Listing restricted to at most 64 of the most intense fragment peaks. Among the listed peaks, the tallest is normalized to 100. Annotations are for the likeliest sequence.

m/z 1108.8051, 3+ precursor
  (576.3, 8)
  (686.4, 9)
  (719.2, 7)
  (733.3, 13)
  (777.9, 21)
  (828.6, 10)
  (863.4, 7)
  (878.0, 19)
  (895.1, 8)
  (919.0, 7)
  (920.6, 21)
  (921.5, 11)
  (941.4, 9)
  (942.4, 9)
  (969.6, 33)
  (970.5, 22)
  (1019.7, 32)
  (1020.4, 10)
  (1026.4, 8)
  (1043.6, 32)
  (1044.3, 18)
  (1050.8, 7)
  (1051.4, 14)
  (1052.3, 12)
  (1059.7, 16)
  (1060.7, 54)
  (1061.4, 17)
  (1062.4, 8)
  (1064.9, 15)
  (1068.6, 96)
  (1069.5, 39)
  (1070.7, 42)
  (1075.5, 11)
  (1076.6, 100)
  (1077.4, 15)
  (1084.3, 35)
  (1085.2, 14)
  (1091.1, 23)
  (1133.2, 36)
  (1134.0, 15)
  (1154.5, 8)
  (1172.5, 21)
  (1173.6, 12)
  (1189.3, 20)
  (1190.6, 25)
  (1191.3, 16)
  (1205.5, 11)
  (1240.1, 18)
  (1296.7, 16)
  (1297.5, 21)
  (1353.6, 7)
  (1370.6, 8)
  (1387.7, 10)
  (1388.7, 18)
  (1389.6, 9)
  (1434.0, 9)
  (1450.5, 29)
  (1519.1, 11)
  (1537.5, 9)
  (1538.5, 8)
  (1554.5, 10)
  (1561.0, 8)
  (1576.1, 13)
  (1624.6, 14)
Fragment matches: y19++ at 1068.6, b20++ at 1060.7, y20++ at 1133.2, y20-H3PO4++ at 1084.3, y17++ at 969.6, y18++ or y19-H3PO4++ at 1019.7, y23-H3PO4++ at 1190.6, b12-NH3 at 1172.5, y24++ at 1296.7, b20-H2O++ at 1051.4, b30++ at 1576.1, b7 at 733.3, b12-NH3 iso1 at 1173.6, y11 at 1205.5, b29++ at 1519.1, b14 at 1387.7, y9 at 941.4, y6 at 686.4, b27++ at 1434.0, b14-NH3 at 1370.6
Candidate peptides:
#1 DTSSNDINGGVEPTPSTVS[Phospho]T[Phospho]PS[Phospho]PSADLLGLR: long shot
#2 DTSSNDINGGVEPTPST[Phospho]VST[Phospho]PS[Phospho]PSADLLGLR: long shot
#3 DTSSNDINGGVEPTPS[Phospho]TVST[Phospho]PS[Phospho]PSADLLGLR: long shot
#4 DTSSNDINGGVEPTPS[Phospho]TVS[Phospho]TPS[Phospho]PSADLLGLR: long shot
Positional isomers that this scan does not fully resolve.
Measured neutral mass: 3323.393 Da

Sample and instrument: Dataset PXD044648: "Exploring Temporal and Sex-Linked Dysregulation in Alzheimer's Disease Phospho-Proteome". The sample originates from Mus musculus. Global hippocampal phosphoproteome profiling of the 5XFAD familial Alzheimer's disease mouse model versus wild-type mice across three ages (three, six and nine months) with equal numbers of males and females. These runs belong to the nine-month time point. Experimental condition: material: hippocampus; time: 9 months of age; extract: TiO2-enriched phosphopeptides. Enzyme: trypsin. For these measurements the instrument was LTQ Orbitrap Elite and fragmentation was done by CID. Fragment m/z values are accurate only to about 0.5.